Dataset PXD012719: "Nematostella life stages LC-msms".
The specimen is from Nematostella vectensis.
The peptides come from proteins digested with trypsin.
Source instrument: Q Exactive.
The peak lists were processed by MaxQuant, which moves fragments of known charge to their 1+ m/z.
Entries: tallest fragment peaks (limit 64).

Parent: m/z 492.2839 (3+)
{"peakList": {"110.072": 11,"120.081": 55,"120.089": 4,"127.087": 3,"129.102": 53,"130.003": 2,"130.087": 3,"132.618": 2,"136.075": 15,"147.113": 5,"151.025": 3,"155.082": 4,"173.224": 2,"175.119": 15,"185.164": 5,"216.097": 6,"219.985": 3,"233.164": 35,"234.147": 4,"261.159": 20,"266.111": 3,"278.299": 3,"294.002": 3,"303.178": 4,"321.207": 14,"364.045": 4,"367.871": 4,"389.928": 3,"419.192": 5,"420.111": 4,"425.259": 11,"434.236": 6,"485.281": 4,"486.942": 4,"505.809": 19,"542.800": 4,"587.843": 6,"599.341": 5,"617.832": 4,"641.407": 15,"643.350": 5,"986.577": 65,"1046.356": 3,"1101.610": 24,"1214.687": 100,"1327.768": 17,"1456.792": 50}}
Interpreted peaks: 175.119 (y(1)+ +R) | 425.259 (y(7)++) | 986.577 (y(8)+ +H) | 1101.610 (y(9)+ +D) | 367.871 (y(9)+++) | 1214.687 (y(10)+ +I) | 1327.768 (y(11)+ +L) | 261.159 (b(2)+ +FL) | 485.281 (y(8)-NH3++) | 599.341 (y(10)-NH3++) | 233.164 (a(2)+) | 110.072 (imm(H)) | 120.081 (imm(F))
Proposed peptide: FLIDHHGKPVRR
Confidence in the match: firm
Chemical formula: C67H107N23O15 | Intensity explained: 57% | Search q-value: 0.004 | Protein: Glutathione peroxidase (NEMVEDRAFT_v1g81388, A7RH42) | Location: 101-112 | Taxon: Nematostella vectensis | Observed mass: 1473.830 Da